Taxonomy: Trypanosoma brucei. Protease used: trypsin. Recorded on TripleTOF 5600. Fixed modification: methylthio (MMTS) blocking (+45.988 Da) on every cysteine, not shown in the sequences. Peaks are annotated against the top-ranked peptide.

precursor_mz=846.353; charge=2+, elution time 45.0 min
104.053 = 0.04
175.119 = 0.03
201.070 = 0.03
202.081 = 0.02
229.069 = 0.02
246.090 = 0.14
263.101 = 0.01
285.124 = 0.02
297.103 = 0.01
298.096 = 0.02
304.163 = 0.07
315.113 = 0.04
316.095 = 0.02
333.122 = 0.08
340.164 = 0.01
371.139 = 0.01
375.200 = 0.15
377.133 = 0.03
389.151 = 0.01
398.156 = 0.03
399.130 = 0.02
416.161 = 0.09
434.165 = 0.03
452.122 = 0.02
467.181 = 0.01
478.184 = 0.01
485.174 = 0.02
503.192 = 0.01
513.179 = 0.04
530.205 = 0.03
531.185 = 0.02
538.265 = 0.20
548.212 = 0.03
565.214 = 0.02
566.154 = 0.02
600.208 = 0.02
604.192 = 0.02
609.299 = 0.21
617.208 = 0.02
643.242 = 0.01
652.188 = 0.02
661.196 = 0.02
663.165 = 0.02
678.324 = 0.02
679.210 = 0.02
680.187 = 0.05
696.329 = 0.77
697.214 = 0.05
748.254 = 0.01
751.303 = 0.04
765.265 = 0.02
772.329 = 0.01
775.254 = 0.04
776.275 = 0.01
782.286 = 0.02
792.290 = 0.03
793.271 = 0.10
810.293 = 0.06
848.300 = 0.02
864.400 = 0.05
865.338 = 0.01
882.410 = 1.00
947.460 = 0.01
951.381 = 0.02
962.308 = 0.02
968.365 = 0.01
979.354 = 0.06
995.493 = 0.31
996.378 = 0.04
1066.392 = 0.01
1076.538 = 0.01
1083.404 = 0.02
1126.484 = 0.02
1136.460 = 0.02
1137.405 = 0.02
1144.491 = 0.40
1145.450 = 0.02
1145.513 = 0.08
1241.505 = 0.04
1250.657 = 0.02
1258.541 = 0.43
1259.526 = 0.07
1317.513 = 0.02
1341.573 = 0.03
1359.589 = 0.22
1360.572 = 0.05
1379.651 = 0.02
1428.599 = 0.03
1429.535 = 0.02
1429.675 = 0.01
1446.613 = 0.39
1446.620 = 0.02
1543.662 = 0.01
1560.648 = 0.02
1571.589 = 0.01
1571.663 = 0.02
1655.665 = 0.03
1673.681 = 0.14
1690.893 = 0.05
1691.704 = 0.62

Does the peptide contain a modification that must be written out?
None to report.

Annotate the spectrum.
175.119,y1
304.163,y2
375.200,y3
538.265,y4
609.299,y5
696.329,y6
882.410,y7
995.493,y8
1144.491,y9
1258.541,y10
1359.589,y11
1446.613,y12
1560.648,y13
246.090,b2
333.122,b3
434.165,b4
548.212,b5
697.214,b6
810.293,b7
996.378,b8
1083.404,b9
1317.513,b11
678.324,y6-H2O
864.400,y7-H2O
1126.484,y9-H2O
1241.505,y10-NH3
1341.573,y11-H2O
1428.599,y12-H2O
772.329,y13-NH3²⁺
315.113,b3-H2O
316.095,b3-NH3
416.161,b4-H2O
530.205,b5-H2O
531.185,b5-NH3
679.210,b6-H2O
680.187,b6-NH3
792.290,b7-H2O
793.271,b7-NH3
979.354,b8-NH3
1066.392,b9-NH3
1137.405,b10-NH3
968.365,a8
1691.704,precursor
202.081,internal NS
377.133,internal NCL
452.122,internal STNC
478.184,internal TNCL
104.053,M immonium
1145.513,y9+i
1259.526,y10+i
1360.572,y11+i

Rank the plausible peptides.
MNSTNCLWSAYAER (0.99)

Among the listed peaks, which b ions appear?
b2, b3, b4, b5, b6, b7, b8, b9 and b11.

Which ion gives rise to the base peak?
What appears at m/z 882.410 is y7, namely the last 7 residues (WSAYAER), charge 1+.

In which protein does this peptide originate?
C3H1-type domain-containing protein (Tb07.28I8.10, D6XKD1), residues 134 to 147.

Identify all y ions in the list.
y1, y2, y3, y4, y5, y6, y7, y8, y9, y10, y11, y12 and y13.